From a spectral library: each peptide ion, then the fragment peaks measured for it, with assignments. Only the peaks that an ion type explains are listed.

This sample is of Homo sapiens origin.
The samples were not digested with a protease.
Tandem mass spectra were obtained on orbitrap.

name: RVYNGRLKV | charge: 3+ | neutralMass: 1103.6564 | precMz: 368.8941
M/Z	I	label
84.081	17	Imm-K-NH3
86.097	16	Imm-L/I
87.056	6	Imm-N
112.087	5	Imm-R-NH3
118.087	18	y1
136.076	29	Imm-Y
228.183	7	a2
256.178	18	b2
362.890	5	p-H2O 3+
363.219	18	p-NH3 3+
365.194	17	b6-NH3 2+
391.247	4	a3
419.242	12	b3
421.737	5	b7-NH3 2+
455.311	5	GRLK internal
572.389	4	y5
590.305	4	b5
746.407	44	b6
831.497	11	a7
859.491	23	b7
970.559	25	b8-NH3
987.584	100	b8
1104.660	54	p
Estimated probability: 0.99

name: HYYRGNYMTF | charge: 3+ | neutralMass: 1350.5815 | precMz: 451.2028
M/Z	I	label
110.072	49	Imm-H
120.081	100	Imm-F
136.076	29	Imm-Y
166.087	52	y1
249.124	3	y2-H2O
267.136	10	y2
273.136	13	a2
301.130	10	b2
396.184	31	b6 2+
477.716	51	b7 2+
543.236	6	b8 2+
584.757	5	b9-H2O 2+
791.362	18	b6
926.428	25	a7
936.412	4	b7-H2O
954.422	22	b7
1057.473	5	a8
1085.461	4	b8
Estimated probability: 0.99